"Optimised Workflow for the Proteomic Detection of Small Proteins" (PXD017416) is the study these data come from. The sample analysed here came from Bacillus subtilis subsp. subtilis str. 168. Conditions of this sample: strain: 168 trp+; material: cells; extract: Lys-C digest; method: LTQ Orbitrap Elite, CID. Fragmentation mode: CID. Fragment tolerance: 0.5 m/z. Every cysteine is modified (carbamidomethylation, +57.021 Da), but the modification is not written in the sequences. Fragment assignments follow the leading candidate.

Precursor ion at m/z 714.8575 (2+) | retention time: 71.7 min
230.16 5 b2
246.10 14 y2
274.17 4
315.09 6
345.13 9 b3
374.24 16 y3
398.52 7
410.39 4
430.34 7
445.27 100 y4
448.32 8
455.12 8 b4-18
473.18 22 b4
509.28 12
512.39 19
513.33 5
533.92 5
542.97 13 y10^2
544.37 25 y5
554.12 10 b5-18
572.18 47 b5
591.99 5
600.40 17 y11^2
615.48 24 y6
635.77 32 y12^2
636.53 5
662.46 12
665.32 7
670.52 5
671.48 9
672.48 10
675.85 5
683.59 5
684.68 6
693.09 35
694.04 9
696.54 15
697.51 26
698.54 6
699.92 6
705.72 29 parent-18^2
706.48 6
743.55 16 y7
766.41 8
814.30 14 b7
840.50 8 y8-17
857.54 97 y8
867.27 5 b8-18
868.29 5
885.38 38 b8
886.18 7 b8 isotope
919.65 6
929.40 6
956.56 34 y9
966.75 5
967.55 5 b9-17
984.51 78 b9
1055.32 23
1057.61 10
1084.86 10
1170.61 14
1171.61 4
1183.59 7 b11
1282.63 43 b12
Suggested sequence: (carb)-DADQVNQAVAQVK (prob. 0.90)
Modifications: carbamylation on the N-terminus
Molecular formula: C58H97N19O23
Share of listed intensity explained: 68%
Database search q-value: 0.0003
Taxon: Bacillus subtilis
Neutral mass: 1427.700 Da